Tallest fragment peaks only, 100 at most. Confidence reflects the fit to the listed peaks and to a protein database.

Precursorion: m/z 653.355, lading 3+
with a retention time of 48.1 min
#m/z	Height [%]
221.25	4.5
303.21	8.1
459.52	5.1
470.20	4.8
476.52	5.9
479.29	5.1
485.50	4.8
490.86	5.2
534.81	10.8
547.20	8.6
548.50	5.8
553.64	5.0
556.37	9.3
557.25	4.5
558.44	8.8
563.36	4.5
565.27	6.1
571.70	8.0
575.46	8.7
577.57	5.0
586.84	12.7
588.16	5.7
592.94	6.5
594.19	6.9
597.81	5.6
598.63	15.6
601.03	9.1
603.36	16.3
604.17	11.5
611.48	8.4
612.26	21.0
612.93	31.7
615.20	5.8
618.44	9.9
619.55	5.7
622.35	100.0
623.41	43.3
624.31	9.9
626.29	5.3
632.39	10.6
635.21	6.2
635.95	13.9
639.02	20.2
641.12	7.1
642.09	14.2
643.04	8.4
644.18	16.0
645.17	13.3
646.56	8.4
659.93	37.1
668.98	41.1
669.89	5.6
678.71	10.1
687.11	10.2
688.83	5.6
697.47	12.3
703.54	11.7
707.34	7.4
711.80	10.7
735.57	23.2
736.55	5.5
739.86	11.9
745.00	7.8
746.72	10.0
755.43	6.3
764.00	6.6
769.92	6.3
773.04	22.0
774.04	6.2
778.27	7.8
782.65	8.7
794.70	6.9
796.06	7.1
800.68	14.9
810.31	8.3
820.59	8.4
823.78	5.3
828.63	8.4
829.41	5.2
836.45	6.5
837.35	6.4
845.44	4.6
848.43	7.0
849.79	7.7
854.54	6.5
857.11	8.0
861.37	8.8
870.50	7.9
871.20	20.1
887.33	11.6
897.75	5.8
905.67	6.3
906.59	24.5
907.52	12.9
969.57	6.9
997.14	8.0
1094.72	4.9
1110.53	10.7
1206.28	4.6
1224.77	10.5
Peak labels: y3 = 303.21; y5 = 565.27; b11-H2O 2+ = 603.36; b11 2+ = 612.26; y6 = 622.35; y6 isotope = 623.41; b12-H2O 2+ = 659.93; b12 2+ = 668.98; b13 2+ = 697.47; y7 = 735.57; y7 isotope = 736.55; b7 = 755.43; b15 2+ = 828.63; y15 2+ = 836.45; b16 2+ = 857.11; y16 2+ = 887.33; b17 2+ = 906.59; b10 = 1110.53
Potential peptides: {"GQTPEEILEIILGDFGVK": "99%"}
Bond coverage: 10 of 17 | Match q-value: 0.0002 | From protein: 33 kDa chaperonin (hslO, A0AAC9QRV8) | Residues: 205-222

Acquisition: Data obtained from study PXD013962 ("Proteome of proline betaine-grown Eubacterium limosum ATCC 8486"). In terms of species, the sample is from Eubacterium limosum. Sample conditions: strain: ATCC 8486; material: cells; medium: defined medium with 50 mM proline betaine; treatment: growth substrate proline betaine. Proteins were digested with trypsin. Spectra from Orbitrap Fusion. Fragment tolerance: 0.5 m/z.